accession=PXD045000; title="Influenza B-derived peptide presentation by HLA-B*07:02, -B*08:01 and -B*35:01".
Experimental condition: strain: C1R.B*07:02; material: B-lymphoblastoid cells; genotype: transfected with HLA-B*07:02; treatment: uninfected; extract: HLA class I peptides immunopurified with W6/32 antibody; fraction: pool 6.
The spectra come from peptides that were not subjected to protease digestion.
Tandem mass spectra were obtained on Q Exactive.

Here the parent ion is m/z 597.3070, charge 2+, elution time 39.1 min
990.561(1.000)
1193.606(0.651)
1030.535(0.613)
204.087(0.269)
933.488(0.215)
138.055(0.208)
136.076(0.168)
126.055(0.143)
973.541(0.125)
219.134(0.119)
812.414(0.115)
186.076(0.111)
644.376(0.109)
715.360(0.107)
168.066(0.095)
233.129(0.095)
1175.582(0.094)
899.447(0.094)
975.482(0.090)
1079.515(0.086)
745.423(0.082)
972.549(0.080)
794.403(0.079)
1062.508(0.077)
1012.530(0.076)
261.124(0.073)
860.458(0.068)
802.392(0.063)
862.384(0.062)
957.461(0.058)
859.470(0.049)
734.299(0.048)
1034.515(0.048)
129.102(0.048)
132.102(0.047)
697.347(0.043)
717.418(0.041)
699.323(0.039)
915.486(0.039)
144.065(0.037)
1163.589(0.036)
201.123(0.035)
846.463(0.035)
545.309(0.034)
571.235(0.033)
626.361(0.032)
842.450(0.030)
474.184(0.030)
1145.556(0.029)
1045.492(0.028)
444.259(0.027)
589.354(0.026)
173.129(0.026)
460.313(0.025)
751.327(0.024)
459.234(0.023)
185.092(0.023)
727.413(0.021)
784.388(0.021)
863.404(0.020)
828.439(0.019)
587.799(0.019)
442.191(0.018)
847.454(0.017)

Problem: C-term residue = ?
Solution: That is leucine or isoleucine (L/I).

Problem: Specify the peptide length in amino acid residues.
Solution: 10 amino acid residues.

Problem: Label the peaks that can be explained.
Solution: y1 132.102; y2 219.134; y4 460.313; y5 589.354; y6 717.418; y7 846.463; y8 933.488; y9 1030.535; b2 261.124; b6 734.299; b7 862.384; b8 975.482; b9 1062.508; y2-H2O 201.123; y7-H2O 828.439; y8-H2O 915.486; y9-H2O 1012.530; b8-H2O 957.461; b9-NH3 1045.492; a2 233.129; a9 1034.515; prec 1193.606; int PSEQ 442.191; int SEQE 474.184; int PSEQE 571.235; Y immonium 136.076

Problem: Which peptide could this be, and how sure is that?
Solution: YPSEQEKLSL
Probability correct: 0.99
Competing matches: nothing close